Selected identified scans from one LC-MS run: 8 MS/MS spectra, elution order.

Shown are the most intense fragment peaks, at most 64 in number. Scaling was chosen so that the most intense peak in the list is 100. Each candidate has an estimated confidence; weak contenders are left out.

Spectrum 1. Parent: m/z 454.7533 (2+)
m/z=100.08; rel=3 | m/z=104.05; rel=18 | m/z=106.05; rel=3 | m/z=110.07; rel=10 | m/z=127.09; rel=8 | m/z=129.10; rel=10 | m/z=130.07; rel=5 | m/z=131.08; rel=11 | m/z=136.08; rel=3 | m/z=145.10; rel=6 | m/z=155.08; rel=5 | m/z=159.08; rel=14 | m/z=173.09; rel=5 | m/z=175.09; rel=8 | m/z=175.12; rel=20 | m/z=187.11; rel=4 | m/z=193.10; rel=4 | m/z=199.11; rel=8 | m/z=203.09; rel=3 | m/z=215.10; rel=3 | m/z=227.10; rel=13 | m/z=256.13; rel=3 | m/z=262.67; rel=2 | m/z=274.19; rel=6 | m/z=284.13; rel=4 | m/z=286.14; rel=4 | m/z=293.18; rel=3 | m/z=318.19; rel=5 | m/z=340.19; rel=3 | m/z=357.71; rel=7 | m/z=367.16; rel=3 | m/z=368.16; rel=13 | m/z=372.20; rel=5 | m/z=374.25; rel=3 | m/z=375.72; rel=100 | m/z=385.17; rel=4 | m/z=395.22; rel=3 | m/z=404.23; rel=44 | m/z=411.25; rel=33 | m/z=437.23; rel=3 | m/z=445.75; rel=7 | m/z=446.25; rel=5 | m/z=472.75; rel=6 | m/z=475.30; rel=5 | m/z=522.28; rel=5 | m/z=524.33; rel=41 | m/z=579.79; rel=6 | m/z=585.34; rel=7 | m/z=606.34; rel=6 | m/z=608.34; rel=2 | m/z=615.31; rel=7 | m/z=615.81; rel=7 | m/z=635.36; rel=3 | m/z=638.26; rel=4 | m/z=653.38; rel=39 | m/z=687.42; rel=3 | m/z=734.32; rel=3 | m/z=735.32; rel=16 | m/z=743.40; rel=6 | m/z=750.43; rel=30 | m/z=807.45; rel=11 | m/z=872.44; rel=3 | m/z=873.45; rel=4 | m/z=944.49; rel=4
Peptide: TGPEIHVR
Certainty: confident, 99%
Theoretical neutral mass: 907.4876 Da
Observed mass: 907.492 Da
Peak annotations: 175.12 = y1; 274.19 = y2; 411.25 = y3; 524.33 = y4; 262.67 = y4^2; 653.38 = y5; 750.43 = y6; 375.72 = y6^2; 807.45 = y7; 404.23 = y7^2; 159.08 = b2; 256.13 = b3; 385.17 = b4; 635.36 = y5-H2O; 318.19 = y5-H2O^2; 395.22 = y7-H2O^2; 367.16 = b4-H2O; 131.08 = a2; 127.09 = int GP-CO; 155.08 = int GP; 199.11 = int PE-CO; 227.10 = int PE; 284.13 = int GPE; 340.19 = int PEI; 110.07 = immonium H
Looks chimeric with: MADVAEHMTAKR [z=3] - 203.09 = b2; 374.25 = y3; 475.30 = y4; 606.34 = y5; 743.40 = y6; 872.44 = y7

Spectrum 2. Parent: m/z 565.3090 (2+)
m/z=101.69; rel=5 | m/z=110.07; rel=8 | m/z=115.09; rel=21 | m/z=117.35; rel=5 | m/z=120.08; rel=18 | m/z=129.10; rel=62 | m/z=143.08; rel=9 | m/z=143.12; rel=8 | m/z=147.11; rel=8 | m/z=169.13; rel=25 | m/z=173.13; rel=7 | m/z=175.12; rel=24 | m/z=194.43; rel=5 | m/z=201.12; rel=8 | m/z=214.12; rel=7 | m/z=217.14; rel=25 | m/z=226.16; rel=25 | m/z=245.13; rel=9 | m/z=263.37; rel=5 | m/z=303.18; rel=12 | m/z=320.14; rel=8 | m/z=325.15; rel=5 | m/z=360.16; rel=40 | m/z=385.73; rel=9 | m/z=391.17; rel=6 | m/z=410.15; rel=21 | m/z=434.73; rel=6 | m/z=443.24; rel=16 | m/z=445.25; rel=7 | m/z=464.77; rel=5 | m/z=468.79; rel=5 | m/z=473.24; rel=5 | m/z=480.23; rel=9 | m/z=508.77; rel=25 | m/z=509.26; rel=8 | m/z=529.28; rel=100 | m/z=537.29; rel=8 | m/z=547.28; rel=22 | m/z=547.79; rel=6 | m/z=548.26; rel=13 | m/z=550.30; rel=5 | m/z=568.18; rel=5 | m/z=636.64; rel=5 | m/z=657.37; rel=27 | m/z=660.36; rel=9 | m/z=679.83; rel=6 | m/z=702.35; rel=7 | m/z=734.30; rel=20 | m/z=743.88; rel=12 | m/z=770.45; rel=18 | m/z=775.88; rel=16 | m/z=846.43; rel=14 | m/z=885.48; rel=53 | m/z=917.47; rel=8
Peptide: LMDLKPEQR
Certainty: confident, 99%
Theoretical neutral mass: 1128.5961 Da
Observed mass: 1128.603 Da
Peak annotations: 175.12 = y1; 303.18 = y2; 529.28 = y4; 657.37 = y5; 770.45 = y6; 385.73 = y6^2; 885.48 = y7; 443.24 = y7^2; 508.77 = y8^2; 245.13 = b2; 360.16 = b3; 473.24 = b4; 434.73 = y7-NH3^2; 217.14 = a2; 445.25 = a4; 226.16 = int KP

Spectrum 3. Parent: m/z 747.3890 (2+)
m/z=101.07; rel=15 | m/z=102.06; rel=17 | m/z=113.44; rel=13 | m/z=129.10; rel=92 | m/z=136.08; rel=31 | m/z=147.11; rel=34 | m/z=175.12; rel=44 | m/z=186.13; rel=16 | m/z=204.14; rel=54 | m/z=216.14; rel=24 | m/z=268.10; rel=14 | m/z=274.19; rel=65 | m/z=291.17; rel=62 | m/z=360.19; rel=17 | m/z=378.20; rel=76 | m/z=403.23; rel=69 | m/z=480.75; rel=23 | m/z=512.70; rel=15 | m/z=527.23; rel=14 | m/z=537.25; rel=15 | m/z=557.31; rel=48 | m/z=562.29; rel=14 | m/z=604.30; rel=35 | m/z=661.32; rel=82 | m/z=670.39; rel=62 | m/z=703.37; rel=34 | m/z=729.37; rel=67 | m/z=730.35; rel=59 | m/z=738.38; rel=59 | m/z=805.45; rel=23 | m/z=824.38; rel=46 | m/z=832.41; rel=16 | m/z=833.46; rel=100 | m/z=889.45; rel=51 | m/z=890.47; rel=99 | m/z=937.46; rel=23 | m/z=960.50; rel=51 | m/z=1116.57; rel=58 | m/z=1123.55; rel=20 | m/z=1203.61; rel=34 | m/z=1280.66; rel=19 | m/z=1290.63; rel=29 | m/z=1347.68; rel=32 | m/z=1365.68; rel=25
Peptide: GRITEIYGPESSGK
Certainty: confident, 99%
Theoretical neutral mass: 1492.7522 Da
Observed mass: 1492.763 Da
Peak annotations: 147.11 = y1; 204.14 = y2; 291.17 = y3; 378.20 = y4; 604.30 = y6; 661.32 = y7; 824.38 = y8; 937.46 = y9; 1280.66 = y12; 557.31 = b5; 670.39 = b6; 833.46 = b7; 890.47 = b8; 1116.57 = b10; 1203.61 = b11; 1290.63 = b12; 1347.68 = b13; 129.10 = y1-H2O; 186.13 = y2-H2O; 360.19 = y4-H2O; 738.38 = prec-H2O^2; 102.06 = immonium E; 136.08 = immonium Y

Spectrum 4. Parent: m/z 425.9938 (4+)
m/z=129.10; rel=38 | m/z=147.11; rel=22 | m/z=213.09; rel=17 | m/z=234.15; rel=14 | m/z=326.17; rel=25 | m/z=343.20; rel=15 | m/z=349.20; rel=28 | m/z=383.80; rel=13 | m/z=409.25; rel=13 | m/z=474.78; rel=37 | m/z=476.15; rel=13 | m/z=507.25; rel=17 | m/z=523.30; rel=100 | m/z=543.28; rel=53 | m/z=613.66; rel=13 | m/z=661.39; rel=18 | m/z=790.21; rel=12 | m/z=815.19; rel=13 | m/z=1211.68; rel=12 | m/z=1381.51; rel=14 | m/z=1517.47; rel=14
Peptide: AKVDELPSSIKEAVSK
Certainty: fairly confident, 90%
Theoretical neutral mass: 1699.9356 Da
Observed mass: 1699.946 Da
Peak annotations: 147.11 = y1; 234.15 = y2; 661.39 = y6; 474.78 = y9^2; 523.30 = y10^2; 349.20 = y10^3; 543.28 = b5; 129.10 = y1-H2O; 343.20 = int KVD

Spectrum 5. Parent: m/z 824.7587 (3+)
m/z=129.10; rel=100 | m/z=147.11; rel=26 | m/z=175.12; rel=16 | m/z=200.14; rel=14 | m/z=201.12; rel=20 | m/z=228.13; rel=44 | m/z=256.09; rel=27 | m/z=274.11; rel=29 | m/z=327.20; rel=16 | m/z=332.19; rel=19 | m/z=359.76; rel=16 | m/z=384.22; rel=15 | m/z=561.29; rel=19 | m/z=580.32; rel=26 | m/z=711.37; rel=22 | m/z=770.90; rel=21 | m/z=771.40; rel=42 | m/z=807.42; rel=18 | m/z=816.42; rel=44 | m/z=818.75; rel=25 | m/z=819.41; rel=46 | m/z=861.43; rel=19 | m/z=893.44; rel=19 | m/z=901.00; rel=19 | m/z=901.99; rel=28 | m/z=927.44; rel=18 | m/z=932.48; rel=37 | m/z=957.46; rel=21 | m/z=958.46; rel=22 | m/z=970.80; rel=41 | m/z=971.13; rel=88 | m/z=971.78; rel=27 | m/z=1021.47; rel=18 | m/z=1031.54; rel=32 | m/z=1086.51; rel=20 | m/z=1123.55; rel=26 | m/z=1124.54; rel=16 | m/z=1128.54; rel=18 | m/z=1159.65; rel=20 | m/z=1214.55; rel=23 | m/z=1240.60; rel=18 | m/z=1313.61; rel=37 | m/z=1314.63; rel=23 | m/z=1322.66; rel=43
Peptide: RTAWQQADEQVKVDEASVVNAK
Certainty: fairly confident, 90%
Theoretical neutral mass: 2471.2405 Da
Observed mass: 2471.254 Da
Peak annotations: 147.11 = y1; 332.19 = y3; 932.48 = y9; 1031.54 = y10; 1159.65 = y11; 580.32 = y11^2; 771.40 = b6; 957.46 = b8; 1086.51 = b9; 1214.55 = b10; 1313.61 = b11; 770.90 = b13^2; 129.10 = y1-H2O; 200.14 = y2-H2O; 201.12 = y2-NH3; 807.42 = y15-NH3^2; 819.41 = b14-H2O^2; 818.75 = prec-H2O^3; 384.22 = int VVNA; 958.46 = b8+i

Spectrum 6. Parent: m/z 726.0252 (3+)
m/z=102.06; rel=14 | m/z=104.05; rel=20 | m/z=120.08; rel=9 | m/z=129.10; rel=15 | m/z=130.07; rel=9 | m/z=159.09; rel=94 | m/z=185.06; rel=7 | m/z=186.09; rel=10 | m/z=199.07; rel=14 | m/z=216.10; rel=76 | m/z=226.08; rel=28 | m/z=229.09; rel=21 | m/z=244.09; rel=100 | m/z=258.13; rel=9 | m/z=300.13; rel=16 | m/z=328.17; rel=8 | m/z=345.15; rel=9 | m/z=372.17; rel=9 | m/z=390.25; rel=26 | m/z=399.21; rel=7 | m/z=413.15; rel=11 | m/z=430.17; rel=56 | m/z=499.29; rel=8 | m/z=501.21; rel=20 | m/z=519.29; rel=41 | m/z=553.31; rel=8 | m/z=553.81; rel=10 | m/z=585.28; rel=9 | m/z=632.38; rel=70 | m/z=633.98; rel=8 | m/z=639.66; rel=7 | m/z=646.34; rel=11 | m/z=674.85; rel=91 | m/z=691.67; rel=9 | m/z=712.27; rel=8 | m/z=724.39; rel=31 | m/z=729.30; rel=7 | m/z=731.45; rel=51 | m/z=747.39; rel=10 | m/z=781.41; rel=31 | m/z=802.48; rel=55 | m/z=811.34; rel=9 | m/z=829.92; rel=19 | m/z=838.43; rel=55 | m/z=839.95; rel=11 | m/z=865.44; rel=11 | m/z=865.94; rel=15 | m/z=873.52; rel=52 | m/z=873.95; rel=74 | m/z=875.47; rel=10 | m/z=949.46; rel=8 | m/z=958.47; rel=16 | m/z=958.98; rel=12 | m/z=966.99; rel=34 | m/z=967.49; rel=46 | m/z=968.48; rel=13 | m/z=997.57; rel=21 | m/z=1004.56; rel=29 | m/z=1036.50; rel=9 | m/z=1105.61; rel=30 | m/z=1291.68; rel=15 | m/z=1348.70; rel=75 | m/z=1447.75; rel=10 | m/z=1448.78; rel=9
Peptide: NEWANNVGGETMAAVIESRK
Certainty: confident, 99%
Theoretical neutral mass: 2175.0379 Da
Observed mass: 2175.054 Da
Peak annotations: 390.25 = y3; 519.29 = y4; 632.38 = y5; 731.45 = y6; 802.48 = y7; 873.52 = y8; 1004.56 = y9; 1105.61 = y10; 553.31 = y10^2; 1291.68 = y12; 646.34 = y12^2; 1348.70 = y13; 674.85 = y13^2; 1447.75 = y14; 724.39 = y14^2; 781.41 = y15^2; 838.43 = y16^2; 873.95 = y17^2; 966.99 = y18^2; 244.09 = b2; 430.17 = b3; 501.21 = b4; 729.30 = b6; 129.10 = y1-H2O; 829.92 = y16-NH3^2; 865.44 = y17-NH3^2; 958.47 = y18-NH3^2; 226.08 = b2-H2O; 413.15 = b3-NH3; 712.27 = b6-NH3; 811.34 = b7-NH3; 216.10 = a2; 186.09 = int AN; 229.09 = int NN; 258.13 = int WA; 300.13 = int ANN; 328.17 = int NNV; 345.15 = int GGET; 372.17 = int WAN; 102.06 = immonium E; 104.05 = immonium M; 159.09 = immonium W; 865.94 = y17-NH3^2+i; 967.49 = y18^2+i

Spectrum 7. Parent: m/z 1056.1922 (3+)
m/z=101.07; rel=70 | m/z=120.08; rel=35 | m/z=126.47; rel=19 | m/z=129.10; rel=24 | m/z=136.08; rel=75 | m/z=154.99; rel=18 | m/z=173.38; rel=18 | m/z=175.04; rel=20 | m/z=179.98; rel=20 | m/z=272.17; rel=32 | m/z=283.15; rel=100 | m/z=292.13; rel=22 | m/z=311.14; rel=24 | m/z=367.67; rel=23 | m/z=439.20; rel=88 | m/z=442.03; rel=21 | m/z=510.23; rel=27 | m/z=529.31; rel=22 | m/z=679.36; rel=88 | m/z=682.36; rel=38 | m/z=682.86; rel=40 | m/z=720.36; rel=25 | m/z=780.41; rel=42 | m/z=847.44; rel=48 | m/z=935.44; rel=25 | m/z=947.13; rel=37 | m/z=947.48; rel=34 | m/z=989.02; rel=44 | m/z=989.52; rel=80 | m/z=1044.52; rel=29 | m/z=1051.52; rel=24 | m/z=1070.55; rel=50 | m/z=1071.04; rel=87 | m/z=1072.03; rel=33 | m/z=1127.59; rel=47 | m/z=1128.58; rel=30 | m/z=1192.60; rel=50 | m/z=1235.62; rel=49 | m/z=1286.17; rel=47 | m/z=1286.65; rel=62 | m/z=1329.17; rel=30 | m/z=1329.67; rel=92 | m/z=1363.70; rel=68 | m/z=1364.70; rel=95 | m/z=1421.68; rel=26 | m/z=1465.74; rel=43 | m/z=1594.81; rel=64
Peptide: FYQASTSELYGQVVETPQTEKTPFYPR
Certainty: fairly confident, 90%
Theoretical neutral mass: 3165.5295 Da
Observed mass: 3165.555 Da
Peak annotations: 272.17 = y2; 679.36 = y5; 780.41 = y6; 1363.70 = y11; 682.36 = y11^2; 989.02 = y17^2; 1070.55 = y18^2; 1329.17 = y23^2; 1364.70 = y24^2; 311.14 = b2; 439.20 = b3; 510.23 = b4; 1235.62 = b22-H2O^2; 283.15 = a2; 292.13 = int YQ; 101.07 = immonium Q; 120.08 = immonium F; 136.08 = immonium Y; 682.86 = y11^2+i; 989.52 = y17^2+i; 1071.04 = y18^2+i; 1329.67 = y23^2+i

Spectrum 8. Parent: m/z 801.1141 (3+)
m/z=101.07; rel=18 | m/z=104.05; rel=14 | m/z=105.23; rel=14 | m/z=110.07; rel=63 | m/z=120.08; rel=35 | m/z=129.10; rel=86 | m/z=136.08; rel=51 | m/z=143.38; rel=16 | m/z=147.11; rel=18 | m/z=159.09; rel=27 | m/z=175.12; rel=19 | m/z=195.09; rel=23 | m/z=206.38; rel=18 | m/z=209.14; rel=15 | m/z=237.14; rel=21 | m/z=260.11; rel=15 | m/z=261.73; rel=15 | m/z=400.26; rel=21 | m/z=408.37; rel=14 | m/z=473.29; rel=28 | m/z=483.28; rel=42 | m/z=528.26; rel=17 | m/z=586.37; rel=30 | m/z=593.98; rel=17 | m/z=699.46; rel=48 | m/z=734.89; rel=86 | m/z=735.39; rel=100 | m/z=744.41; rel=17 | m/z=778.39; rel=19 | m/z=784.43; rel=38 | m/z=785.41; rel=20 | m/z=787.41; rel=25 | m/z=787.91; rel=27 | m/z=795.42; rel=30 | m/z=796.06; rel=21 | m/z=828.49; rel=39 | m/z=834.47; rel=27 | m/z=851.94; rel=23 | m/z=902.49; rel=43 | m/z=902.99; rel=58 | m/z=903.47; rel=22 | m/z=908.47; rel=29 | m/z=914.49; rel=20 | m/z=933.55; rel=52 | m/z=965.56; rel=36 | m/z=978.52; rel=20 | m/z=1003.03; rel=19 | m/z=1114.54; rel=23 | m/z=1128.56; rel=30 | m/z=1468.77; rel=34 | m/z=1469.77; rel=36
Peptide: VAVQSLHVVPGGEYHELLAGLGR
Certainty: fairly confident, 90%
Theoretical neutral mass: 2400.2914 Da
Observed mass: 2400.320 Da
Peak annotations: 175.12 = y1; 473.29 = y5; 586.37 = y6; 699.46 = y7; 828.49 = y8; 965.56 = y9; 483.28 = y9^2; 1468.77 = y14; 734.89 = y14^2; 784.43 = y15^2; 902.49 = y17^2; 744.41 = y21^3; 834.47 = b8; 933.55 = b9; 787.41 = b15^2; 851.94 = b16^2; 908.47 = b17^2; 778.39 = b15-H2O^2; 795.42 = prec-NH3^3; 101.07 = immonium Q; 110.07 = immonium H; 136.08 = immonium Y; 735.39 = y14^2+i; 787.91 = b15^2+i; 902.99 = y17^2+i; 1469.77 = y14+i

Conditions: Recorded for this sample: material: cells; genotype: wild type; treatment: electron donor: ethanol; dose: 20 mM; medium: sulfate basal medium with cobalt and vitamin B12; time: mid-exponential phase. Proteins were subjected to digestion with trypsin. Run on Orbitrap Exploris 480, fragmented with HCD.